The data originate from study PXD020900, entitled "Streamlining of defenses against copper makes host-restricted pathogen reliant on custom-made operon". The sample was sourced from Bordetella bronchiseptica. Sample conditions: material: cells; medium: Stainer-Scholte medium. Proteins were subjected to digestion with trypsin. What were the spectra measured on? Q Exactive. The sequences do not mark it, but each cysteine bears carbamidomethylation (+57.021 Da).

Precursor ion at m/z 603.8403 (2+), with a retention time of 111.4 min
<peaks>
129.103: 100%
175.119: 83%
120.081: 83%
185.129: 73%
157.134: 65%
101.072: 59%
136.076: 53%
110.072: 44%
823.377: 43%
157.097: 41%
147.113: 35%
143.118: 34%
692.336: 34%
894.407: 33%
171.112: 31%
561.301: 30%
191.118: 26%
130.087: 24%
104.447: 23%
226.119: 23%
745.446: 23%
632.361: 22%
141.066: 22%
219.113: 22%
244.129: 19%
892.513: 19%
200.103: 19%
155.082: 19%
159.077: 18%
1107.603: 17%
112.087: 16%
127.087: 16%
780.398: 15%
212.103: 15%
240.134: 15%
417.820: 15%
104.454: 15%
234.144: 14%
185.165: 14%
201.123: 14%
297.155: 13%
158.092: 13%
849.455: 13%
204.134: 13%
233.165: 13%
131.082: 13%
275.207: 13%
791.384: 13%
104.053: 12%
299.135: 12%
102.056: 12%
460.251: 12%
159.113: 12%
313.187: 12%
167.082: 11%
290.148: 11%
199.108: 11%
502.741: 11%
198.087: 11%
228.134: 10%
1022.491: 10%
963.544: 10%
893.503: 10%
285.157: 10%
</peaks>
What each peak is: 147.113 y_1 +K, 275.207 y_2 +K, 632.361 y_5 +DEI, 745.446 y_6 +L, 892.513 y_7 +F, 963.544 y_8 +A, 1107.603 y_10 +GS, 157.097 b_2 +VG, 244.129 b_3 +S, 130.087 y_1-NH3, 226.119 b_3-H2O, 297.155 b_4-H2O, 129.103 a_2, 102.056 Imm-E, 120.081 Imm-F
Possible peptides:
1) VGSAFLDEIKK (prob. 99%)
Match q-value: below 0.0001
Organism: Bordetella bronchiseptica
Measured neutral mass: 1205.666 Da
Order not shown by the fragments: D7-I9